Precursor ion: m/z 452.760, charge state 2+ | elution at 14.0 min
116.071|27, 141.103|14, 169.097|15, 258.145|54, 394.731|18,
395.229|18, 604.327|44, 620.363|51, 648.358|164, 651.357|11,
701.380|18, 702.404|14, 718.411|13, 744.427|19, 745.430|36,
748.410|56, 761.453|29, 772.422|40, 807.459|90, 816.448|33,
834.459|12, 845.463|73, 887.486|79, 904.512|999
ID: RPRPGGPAP
ID confidence: strong, 90%
Mods: none | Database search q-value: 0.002 | Protein match: Nck-associated protein 5-like (NCKAP5L, Q9HCH0)
Fragment ions: 116.071 [y1] | 651.357 [y7] | 748.410 [y8] | 718.411 [b7] | 395.229 [b8 2+] | 169.097 [y2-H2O] | 604.327 [b6-NH3] | 701.380 [b7-NH3] | 772.422 [b8-NH3] | 904.512 [precursor]

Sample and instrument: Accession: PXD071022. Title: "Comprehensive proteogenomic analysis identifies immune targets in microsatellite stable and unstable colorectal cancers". Sample origin: Homo sapiens. Conditions of this sample: material: primary tumor tissue (large intestine); clinical group: mucinous adenocarcinoma; extract: HLA class I peptides (W6/32 immunoprecipitation). Which protease was used? None; the peptides were measured undigested. Acquisition instrument: Orbitrap Ascend.